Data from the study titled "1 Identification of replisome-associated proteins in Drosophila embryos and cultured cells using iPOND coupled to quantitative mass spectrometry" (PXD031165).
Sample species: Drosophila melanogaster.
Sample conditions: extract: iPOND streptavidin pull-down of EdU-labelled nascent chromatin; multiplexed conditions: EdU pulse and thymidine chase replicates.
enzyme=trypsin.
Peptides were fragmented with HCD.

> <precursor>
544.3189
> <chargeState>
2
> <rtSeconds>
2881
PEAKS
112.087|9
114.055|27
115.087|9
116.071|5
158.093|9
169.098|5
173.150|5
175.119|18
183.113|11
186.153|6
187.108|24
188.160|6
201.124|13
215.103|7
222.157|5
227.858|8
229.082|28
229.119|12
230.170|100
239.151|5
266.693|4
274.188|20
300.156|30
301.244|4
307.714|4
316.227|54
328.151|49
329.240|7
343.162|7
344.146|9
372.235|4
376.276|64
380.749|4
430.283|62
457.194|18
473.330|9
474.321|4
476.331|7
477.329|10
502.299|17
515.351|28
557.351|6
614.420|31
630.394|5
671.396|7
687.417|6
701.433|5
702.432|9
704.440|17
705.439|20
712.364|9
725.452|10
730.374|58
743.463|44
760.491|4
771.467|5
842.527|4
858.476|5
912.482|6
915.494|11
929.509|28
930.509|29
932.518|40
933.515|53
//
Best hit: [Acetyl]-ADVEVRK[TMT6plex]
Estimated probability: 95%
Also possible: none close
Modifications: acetylation on the N-terminus and a TMT 6/10/11-plex tag on K7 | Formula: C44[13C]4H83N12[15N]O15 | Mass error: -0.3 ppm | Explained intensity: 46% | Backbone bonds with an ion: 5 of 6 | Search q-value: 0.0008 | Order not fixed by the main ion series: V5-R6
Annotation:
* 112.087 = Imm-R-NH3
* 114.055 = b1
* 229.082 = b2
* 230.170 = cleaved tag
* 300.156 = a3
* 328.151 = b3
* 344.146 = internal DVE
* 372.235 = y4-NH3^2+
* 376.276 = y1
* 380.749 = y4^2+
* 430.283 = y5^2+
* 457.194 = b4
* 515.351 = y2-NH3
* 614.420 = y3-NH3
* 712.364 = b6
* 743.463 = y4-NH3
* 760.491 = y4
* 842.527 = y5-NH3